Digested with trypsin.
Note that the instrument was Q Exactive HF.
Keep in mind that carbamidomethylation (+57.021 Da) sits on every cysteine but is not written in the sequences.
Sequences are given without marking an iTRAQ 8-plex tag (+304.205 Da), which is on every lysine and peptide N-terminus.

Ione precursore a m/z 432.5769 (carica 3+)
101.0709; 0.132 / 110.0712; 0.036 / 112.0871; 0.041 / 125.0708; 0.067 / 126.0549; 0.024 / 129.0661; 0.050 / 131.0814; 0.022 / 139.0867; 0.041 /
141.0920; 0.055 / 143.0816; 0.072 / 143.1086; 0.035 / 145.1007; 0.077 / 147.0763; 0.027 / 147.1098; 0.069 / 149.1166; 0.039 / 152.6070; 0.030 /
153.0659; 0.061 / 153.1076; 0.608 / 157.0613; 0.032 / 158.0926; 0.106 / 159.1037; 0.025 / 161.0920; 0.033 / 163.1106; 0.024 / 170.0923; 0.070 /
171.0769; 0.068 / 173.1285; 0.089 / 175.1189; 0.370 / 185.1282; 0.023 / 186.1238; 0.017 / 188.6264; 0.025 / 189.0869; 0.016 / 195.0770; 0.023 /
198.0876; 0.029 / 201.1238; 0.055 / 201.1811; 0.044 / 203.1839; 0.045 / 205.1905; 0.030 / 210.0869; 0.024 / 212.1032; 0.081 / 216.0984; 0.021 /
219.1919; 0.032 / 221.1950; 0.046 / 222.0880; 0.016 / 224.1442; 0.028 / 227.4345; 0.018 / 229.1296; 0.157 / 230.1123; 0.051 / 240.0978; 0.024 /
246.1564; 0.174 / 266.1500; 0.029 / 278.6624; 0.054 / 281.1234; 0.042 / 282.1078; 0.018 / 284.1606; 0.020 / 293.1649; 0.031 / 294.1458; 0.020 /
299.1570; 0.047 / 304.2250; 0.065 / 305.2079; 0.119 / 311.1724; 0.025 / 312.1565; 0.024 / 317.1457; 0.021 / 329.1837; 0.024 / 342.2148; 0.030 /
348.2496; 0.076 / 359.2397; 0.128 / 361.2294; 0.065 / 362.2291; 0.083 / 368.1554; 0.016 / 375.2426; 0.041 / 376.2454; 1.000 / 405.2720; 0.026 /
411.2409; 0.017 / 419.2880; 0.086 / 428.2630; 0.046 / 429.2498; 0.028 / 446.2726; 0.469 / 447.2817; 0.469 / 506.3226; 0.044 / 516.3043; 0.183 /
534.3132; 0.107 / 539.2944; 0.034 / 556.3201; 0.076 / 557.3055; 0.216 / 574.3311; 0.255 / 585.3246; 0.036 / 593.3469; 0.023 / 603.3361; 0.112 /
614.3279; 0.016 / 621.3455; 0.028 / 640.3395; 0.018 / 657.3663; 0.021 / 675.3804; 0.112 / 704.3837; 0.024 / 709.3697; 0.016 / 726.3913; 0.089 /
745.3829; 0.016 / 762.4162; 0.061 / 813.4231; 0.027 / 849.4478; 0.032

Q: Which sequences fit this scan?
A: AASSTQSLAR
Match probability: 99%
Could also be: none

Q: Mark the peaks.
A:
  175.1189 y1
  246.1564 y2
  359.2397 y3
  446.2726 y4
  574.3311 y5
  675.3804 y6
  762.4162 y7
  849.4478 y8
  376.2454 b1
  447.2817 b2
  534.3132 b3
  621.3455 b4
  158.0926 y1-NH3
  229.1296 y2-NH3
  342.2148 y3-NH3
  428.2630 y4-H2O
  429.2498 y4-NH3
  556.3201 y5-H2O
  557.3055 y5-NH3
  278.6624 y5-H2O++
  657.3663 y6-H2O
  329.1837 y6-H2O++
  745.3829 y7-NH3
  516.3043 b3-H2O
  603.3361 b4-H2O
  704.3837 b5-H2O
  348.2496 a1
  419.2880 a2
  506.3226 a3
  161.0920 internal ST-CO
  171.0769 internal ST-H2O
  173.1285 internal SL-CO
  185.1282 internal LA
  189.0869 internal ST
  198.0876 internal QS-H2O
  201.1238 internal SL
  212.1032 internal TQ-H2O
  216.0984 internal QS
  230.1123 internal TQ
  317.1457 internal STQ
  101.0709 Imm-Q
  112.0871 Imm-R-NH3

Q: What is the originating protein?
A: Nuclear mitotic apparatus protein 1 (NUMA1, A0A452DV52), residues 1857 to 1866 (other genes whose proteins hold it: 6).

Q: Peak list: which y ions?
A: y1, y2, y3, y4, y5, y6, y7 and y8.